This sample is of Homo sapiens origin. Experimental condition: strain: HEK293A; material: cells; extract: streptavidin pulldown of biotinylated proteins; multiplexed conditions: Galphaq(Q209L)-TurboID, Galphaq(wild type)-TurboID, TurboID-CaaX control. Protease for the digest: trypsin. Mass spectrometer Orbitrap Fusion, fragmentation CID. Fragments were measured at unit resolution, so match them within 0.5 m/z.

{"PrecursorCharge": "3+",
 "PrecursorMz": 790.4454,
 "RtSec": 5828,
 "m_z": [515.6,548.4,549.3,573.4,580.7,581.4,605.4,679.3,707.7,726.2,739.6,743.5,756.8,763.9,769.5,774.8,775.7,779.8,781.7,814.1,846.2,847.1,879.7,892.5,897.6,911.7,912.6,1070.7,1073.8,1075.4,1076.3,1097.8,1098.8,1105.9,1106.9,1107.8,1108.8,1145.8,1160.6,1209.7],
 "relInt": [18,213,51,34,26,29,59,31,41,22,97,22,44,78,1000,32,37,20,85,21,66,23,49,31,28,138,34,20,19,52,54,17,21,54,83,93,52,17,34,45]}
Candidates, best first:
1. (+304.21)-LK(+304.21)M(+15.99)PDMHVNMPK(+304.21) [90%]
Calculated monoisotopic mass: 2368.3251 Da
Error: -4.5 ppm
Explained intensity: 26%
Bond coverage: 4 of 11
Source protein: Neuroblast differentiation-associated protein AHNAK (AHNAK, Q09666)
Position in protein: 3281-3292
Precursor neutral mass: 2368.314 Da
Residues the ladder does not order: L1-D5, M6-H7, V8-N9, P11-K12
Fragment annotation:
548.4 → y2
549.3 → y2 13C
605.4 → b5++
679.3 → y3
739.6 → b7++
846.2 → b9++
892.5 → y5
911.7 → b10++
1160.6 → y7
1209.7 → b5